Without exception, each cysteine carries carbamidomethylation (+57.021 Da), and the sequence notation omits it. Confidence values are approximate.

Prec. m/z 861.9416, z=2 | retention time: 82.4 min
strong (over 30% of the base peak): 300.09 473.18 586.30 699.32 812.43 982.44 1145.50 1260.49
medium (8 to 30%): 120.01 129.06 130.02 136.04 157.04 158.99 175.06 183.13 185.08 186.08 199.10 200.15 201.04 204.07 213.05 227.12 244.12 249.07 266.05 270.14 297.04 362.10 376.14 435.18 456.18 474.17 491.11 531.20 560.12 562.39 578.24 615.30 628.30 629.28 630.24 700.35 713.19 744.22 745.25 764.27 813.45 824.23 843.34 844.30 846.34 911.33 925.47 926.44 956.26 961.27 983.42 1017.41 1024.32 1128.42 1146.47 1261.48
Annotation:
| m/z | ion |
|---|---|
| 136.04 | immonium Y |
| 157.04 | a2 or y1-H2O |
| 175.06 | y1 |
| 185.08 | b2 |
| 300.09 | b3 |
| 376.14 | y4 |
| 435.18 | a4 |
| 456.18 | y5-NH3 |
| 473.18 | y5 |
| 474.17 | y5 13C |
| 560.12 | b5-H2O |
| 578.24 | b5 |
| 586.30 | y6 |
| 699.32 | y7 |
| 700.35 | y7 13C |
| 713.19 | a6 |
| 812.43 | y8 |
| 813.45 | y8 13C |
| 911.33 | b8 |
| 925.47 | y9 |
| 926.44 | y9 13C |
| 982.44 | y10 |
| 983.42 | y10 13C |
| 1024.32 | b9 |
| 1145.50 | y11 |
| 1146.47 | y11 13C |
| 1260.49 | y12 |
| 1261.48 | y12 13C |
Best hit: SPDYDYGLILLPGSGR
Conf.: 99%
Calculated monoisotopic mass: 1721.8625 Da
Intensity explained: 58%
Protein match: Serine protease (A0A913Y9M2)
Taxon: Exaiptasia diaphana

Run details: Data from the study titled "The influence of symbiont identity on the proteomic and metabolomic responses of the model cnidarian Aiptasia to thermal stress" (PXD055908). The analysed material came from Exaiptasia diaphana. Conditions of this sample: material: host tissue fraction (symbionts removed). Peptides were produced with trypsin as the protease. The spectra come from Orbitrap Fusion Lumos, and fragmentation was by HCD. Expect fragment mass errors of up to 0.5 m/z.